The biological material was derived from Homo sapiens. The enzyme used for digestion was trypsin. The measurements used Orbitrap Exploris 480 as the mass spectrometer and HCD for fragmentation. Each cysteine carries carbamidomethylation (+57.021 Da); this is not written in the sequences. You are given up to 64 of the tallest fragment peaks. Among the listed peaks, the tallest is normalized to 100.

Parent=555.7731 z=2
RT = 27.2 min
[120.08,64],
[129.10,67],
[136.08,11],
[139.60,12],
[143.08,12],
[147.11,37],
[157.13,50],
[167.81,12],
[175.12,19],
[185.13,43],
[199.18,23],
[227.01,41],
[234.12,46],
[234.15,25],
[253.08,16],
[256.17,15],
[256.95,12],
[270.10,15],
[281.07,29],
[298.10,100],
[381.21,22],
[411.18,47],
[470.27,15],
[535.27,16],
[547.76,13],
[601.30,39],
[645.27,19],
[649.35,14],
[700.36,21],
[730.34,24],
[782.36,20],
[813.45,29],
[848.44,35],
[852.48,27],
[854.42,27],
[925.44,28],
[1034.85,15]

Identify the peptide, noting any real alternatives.
CHLVGYFSK - 0.99

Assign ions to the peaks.
120.08 imm(F); 129.10 y1-H2O; 136.08 imm(Y); 147.11 y1; 234.15 y2; 270.10 a2; 298.10 b2; 381.21 y3; 411.18 b3; 601.30 y5; 700.36 y6; 730.34 b6; 813.45 y7

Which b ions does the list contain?
b2, b3 and b6.